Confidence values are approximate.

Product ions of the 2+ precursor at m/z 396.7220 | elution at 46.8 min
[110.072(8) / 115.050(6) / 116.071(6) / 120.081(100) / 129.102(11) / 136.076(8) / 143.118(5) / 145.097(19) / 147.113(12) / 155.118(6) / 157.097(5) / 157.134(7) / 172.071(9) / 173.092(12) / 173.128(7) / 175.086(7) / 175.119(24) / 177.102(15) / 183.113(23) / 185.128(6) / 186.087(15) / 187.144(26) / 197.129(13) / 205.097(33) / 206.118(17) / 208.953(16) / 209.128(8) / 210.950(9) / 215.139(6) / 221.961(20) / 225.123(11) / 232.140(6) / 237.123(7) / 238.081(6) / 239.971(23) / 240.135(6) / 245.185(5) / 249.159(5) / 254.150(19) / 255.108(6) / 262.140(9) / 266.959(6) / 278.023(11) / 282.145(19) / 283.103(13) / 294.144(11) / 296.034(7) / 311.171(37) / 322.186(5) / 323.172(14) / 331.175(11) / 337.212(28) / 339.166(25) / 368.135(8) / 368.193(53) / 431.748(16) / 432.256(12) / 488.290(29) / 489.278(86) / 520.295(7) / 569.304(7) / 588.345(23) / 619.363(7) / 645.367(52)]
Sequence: FGVGSIGR (99%)
Modifications: none
Calculated monoisotopic mass: 791.4290 Da
Matched intensity: 33%
Backbone bonds with an ion: 6 of 7
Species: Phaffia rhodozyma
Precursor neutral mass: 791.429 Da
Order not shown by the fragments: S5-I6
Interpreted peaks: [(120.081, "Imm-F"), (175.119, "y(1)"), (177.102, "a(2)"), (205.097, "b(2)"), (232.140, "y(2)"), (432.256, "y(4)"), (489.278, "y(5)"), (588.345, "y(6)"), (645.367, "y(7)")]

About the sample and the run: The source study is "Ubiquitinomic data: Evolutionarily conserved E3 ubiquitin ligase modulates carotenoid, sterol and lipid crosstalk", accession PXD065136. The sample is from Phaffia rhodozyma. The peptides come from proteins digested with trypsin. Acquired on Q Exactive HF-X with HCD.